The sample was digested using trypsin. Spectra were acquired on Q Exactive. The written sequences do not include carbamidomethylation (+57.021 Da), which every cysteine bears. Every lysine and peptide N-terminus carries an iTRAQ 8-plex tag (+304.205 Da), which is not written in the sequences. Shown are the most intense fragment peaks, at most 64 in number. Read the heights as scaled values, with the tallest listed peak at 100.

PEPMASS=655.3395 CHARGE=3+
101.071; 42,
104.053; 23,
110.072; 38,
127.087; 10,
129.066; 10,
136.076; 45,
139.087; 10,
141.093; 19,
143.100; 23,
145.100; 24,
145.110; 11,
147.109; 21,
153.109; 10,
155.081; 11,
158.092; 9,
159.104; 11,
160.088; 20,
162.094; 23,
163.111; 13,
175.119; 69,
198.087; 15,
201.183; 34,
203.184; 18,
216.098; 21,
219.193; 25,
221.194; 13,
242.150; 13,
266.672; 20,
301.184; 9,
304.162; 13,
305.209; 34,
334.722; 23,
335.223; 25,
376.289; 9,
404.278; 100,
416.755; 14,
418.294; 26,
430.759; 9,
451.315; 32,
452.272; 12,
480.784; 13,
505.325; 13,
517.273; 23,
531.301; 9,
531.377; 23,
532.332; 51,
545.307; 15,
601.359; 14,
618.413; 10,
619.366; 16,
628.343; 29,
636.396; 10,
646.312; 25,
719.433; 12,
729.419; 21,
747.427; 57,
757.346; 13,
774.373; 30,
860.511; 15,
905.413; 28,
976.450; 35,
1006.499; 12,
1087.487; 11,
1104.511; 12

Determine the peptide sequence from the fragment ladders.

Neutral precursor mass: 1962.997 Da, from m/z 655.3395 at charge 3+.

From a start of water plus a proton (19.018), the y ions read from the C-terminal end:
y1 175.119: +156.101 = R
y2 304.162: +129.043 = E
y4 517.273: +213.111 = a gap that may be G + R, or N + V (this step gives no order)
y5 646.312: +129.039 = E
y6 774.373: +128.061 = Q
y7 905.413: +131.040 = M
y8 976.450: +71.037 = A
y9 1104.511: +128.061 = Q
Mass difference, last y ion to MH+: 859.49 = a gap of unknown composition

b ladder, starting at 1.007 for a proton, read from the N-terminus:
b1 404.278: +403.271 = V with the terminal +304.21
b2 532.332: +128.054 = Q
b3 619.366: +87.034 = S
b4 747.427: +128.061 = Q
b5 860.511: +113.084 = L/I

Together the steps give VQSQLQAMQE{213.111}ER, with each open stretch written as its mass. Mass does not tell L from I, so L stands for either.

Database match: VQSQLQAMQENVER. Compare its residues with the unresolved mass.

NV weighs 213.111, for the gap of 213.111.
The peptide's calculated mass is 1963.010 Da.

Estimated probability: 99%
Fragment matches: y1 = 175.119; y2 = 304.162; y4 = 517.273; y5 = 646.312; y6 = 774.373; y7 = 905.413; y8 = 976.450; y9 = 1104.511; b1 = 404.278; b2 = 532.332; b3 = 619.366; b4 = 747.427; b5 = 860.511; y1-NH3 = 158.092; y6-NH3 = 757.346; y9-NH3 = 1087.487; b3-H2O = 601.359; b4-H2O = 729.419; a1 = 376.289; a4 = 719.433; QS-H2O internal = 198.087; QS internal = 216.098; QL internal = 242.150; imm. Q = 101.071; imm. M = 104.053